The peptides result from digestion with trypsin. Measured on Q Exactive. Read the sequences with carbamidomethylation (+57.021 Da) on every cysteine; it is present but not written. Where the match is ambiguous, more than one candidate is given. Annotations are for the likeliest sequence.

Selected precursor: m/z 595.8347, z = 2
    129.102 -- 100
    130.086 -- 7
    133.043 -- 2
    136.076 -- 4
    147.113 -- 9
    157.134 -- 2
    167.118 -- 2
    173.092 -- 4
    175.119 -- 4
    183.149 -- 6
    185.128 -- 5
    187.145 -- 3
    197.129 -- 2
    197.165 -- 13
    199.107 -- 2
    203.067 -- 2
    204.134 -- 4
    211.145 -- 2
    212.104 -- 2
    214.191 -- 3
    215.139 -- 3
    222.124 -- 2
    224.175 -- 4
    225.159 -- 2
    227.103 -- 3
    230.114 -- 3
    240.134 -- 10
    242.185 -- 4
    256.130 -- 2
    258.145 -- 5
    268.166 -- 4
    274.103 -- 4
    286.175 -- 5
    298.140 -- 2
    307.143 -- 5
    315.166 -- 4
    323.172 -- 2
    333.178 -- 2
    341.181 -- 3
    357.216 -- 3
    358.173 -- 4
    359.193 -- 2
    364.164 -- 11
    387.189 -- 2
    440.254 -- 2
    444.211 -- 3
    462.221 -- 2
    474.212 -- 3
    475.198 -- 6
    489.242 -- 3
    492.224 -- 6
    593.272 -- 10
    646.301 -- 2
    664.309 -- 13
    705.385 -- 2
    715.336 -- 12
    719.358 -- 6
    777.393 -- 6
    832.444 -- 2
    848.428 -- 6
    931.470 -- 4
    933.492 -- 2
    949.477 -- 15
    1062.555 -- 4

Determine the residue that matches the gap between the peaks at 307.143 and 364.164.
The residue matching the gap of 57.021 is glycine (G), residue mass 57.021.

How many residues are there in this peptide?
Residues: 11.

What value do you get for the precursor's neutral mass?
1189.655 Da = 2 × (m/z − 1.00728).

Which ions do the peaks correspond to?
  129.102 y1-H2O
  130.086 y1-NH3
  133.043 imm(C(cam))
  147.113 y1
  214.191 a2
  224.175 b2-H2O
  225.159 b2-NH3
  242.185 b2
  268.166 int. ITA-H2O
  286.175 int. ITA
  307.143 y2
  357.216 int. TAIA
  358.173 int. ATQG
  364.164 y3
  474.212 y4-H2O
  475.198 y4-NH3
  492.224 y4
  593.272 y5
  646.301 y6-H2O
  664.309 y6
  777.393 y7
  848.428 y8
  931.470 y9-H2O
  949.477 y9
  1062.555 y10

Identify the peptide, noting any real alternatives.
KITAIATQGCK - 99%

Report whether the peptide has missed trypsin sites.
1, namely after K1.

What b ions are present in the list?
b2.

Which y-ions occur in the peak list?
y1, y2, y3, y4, y5, y6, y7, y8, y9 and y10.

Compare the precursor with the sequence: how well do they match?
Taking 595.8317 as the calculated m/z, the error equals +5.0 ppm.